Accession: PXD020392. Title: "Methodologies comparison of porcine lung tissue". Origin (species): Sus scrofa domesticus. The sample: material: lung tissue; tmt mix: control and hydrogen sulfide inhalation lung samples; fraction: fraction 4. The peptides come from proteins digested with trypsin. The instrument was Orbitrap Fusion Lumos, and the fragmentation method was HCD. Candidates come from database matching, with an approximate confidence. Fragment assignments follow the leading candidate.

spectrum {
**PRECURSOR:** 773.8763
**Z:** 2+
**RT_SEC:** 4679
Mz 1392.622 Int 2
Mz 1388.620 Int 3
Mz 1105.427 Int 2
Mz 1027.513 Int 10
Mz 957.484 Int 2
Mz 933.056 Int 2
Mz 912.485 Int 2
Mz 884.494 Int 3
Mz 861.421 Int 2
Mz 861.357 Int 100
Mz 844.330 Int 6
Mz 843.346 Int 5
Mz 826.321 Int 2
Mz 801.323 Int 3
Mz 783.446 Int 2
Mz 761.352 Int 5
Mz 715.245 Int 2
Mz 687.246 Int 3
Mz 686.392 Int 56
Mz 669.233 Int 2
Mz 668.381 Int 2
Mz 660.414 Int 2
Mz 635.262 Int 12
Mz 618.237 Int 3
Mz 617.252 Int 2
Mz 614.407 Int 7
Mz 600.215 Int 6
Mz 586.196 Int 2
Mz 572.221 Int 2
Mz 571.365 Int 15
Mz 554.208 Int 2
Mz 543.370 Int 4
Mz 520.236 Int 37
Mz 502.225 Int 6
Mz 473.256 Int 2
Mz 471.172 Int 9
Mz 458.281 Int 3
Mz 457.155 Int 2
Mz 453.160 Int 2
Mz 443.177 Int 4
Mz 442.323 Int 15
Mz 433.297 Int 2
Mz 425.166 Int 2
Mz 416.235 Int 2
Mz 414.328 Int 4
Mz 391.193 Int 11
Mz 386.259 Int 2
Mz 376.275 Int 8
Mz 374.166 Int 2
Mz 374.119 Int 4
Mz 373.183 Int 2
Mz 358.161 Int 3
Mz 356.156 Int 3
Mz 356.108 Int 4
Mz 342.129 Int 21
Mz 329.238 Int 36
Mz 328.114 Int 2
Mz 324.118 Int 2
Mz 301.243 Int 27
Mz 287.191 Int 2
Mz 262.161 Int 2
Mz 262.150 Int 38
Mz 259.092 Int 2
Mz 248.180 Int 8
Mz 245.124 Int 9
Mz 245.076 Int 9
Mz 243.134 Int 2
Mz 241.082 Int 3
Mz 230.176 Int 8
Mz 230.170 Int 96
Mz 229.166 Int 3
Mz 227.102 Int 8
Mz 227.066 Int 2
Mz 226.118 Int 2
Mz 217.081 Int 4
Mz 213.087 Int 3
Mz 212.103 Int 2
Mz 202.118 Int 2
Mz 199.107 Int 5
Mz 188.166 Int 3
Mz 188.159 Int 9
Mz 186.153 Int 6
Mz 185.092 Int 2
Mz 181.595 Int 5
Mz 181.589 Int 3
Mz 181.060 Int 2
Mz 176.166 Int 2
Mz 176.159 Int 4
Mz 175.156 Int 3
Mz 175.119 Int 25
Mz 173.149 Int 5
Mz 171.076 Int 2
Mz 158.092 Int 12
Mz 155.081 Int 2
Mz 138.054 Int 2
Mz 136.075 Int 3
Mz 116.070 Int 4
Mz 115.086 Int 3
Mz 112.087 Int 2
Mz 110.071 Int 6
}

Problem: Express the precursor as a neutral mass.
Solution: Multiplying (m/z − 1.00728) by 2 gives a neutral mass of 1545.738 Da.

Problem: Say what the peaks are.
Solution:
175.119 → y1 +R
262.150 → y2 +S
391.193 → y3 +E
520.236 → y4 +E
635.262 → y5 +D
861.357 → y7 +PE
1105.427 → y9 +ED
329.238 → b1 +[TMT6plex]-V
442.323 → b2 +I
571.365 → b3 +E
686.392 → b4 +D
783.446 → b5 +P
912.485 → b6 +E
1027.513 → b7 +D
158.092 → y1-NH3
245.124 → y2-NH3
373.183 → y3-H2O
374.166 → y3-NH3
502.225 → y4-H2O
617.252 → y5-H2O
618.237 → y5-NH3
843.346 → y7-H2O
844.330 → y7-NH3
668.381 → b4-H2O
301.243 → a1
414.328 → a2
543.370 → a3
884.494 → a6
185.092 → DP-CO internal
199.107 → PE-CO internal
213.087 → DP internal
217.081 → ES internal
227.066 → ED-H2O internal
227.102 → PE internal
241.082 → EE-H2O internal
243.134 → IE internal
245.076 → ED internal
259.092 → EE internal
324.118 → EDP-H2O internal
342.129 → EDP internal
356.108 → EDE-H2O internal
358.161 → IED internal
374.119 → EDE internal
457.155 → DPED internal
471.172 → EDPE internal
600.215 → PEDEE internal
687.246 → PEDEES internal
112.087 → immonium R-NH3
230.170 → intact tag

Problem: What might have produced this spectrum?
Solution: [TMT6plex]-VIEDPEDEESR (confident, 99%)